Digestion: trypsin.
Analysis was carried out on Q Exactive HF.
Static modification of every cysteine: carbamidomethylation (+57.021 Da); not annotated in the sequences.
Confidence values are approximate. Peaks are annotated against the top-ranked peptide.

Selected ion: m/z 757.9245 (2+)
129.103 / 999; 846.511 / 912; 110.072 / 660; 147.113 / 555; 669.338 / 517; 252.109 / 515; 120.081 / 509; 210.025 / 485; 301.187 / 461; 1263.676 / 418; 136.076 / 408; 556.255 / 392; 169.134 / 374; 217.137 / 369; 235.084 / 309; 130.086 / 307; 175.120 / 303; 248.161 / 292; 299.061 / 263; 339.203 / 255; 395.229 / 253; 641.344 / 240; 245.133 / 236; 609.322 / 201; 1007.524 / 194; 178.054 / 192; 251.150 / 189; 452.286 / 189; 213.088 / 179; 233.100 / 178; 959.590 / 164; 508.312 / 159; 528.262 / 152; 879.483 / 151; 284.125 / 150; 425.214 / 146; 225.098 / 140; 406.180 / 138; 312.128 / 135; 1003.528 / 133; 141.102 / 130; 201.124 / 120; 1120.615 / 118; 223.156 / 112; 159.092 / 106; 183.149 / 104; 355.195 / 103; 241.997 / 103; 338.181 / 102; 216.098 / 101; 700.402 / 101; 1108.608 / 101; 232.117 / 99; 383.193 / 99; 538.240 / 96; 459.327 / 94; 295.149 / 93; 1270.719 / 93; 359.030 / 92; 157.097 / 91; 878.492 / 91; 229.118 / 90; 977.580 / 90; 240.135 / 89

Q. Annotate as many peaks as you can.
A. y1 +K = 147.113; y2 +T = 248.161; y3 +F = 395.229; y4 +I = 508.312; y7 +PIQ = 846.511; y8 +L = 959.590; y11 +SSH = 1270.719; b2 +LM = 245.133; b5 +SSH = 556.255; b6 +L = 669.338; b8 +PI = 879.483; b9 +Q = 1007.524; b10 +I = 1120.615; y1-H2O = 129.103; y1-NH3 = 130.086; b5-H2O = 538.240; a2 = 217.137; a5 = 528.262; a6 = 641.344; internal-SSH = 312.128; internal-SHL = 338.181; internal-PIQ = 339.203; internal-SSHL = 425.214; internal-LPIQ = 452.286; internal-PIQIFT = 700.402; imm. H = 110.072; imm. F = 120.081

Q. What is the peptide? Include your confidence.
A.
#1 LMSSHLPIQIFTK, confident

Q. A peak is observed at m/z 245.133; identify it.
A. m/z 245.133: b2, the first 2 residues (LM), charge 1+.

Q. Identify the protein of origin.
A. Sulfotransferase 2B1 (SULT2B1, O00204), residues 121 to 133.

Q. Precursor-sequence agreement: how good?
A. The error is +1.2 ppm relative to the theoretical m/z of 757.9236.